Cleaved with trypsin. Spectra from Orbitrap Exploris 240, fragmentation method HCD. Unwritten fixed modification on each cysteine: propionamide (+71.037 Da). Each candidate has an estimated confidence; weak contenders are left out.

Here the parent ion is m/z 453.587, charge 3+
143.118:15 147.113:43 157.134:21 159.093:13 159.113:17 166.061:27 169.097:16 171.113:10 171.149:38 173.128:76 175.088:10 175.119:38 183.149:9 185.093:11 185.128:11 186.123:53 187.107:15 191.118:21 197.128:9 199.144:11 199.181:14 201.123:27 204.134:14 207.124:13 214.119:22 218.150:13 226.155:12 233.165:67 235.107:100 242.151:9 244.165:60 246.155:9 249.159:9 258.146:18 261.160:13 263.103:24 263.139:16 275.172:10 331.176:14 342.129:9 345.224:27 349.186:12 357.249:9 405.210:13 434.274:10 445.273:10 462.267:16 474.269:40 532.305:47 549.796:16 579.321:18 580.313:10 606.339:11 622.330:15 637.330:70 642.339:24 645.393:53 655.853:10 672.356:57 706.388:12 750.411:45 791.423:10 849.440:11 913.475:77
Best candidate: FLGKYLYEVAR
Confidence: 0.99
Mods: none
Theoretical neutral mass: 1357.7394 Da
Explained intensity: 28%
Neutral mass: 1357.739 Da
Residues whose order the peaks leave open: G3-K4
What each peak is:
ion	m/z
y1	175.119
y2	246.155
y3	345.224
y4	474.269
y5	637.330
y6	750.411
y7	913.475
y9²⁺	549.796
y10²⁺	606.339
b2	261.160
a2	233.165
internal GKY	349.186
internal LGKY	462.267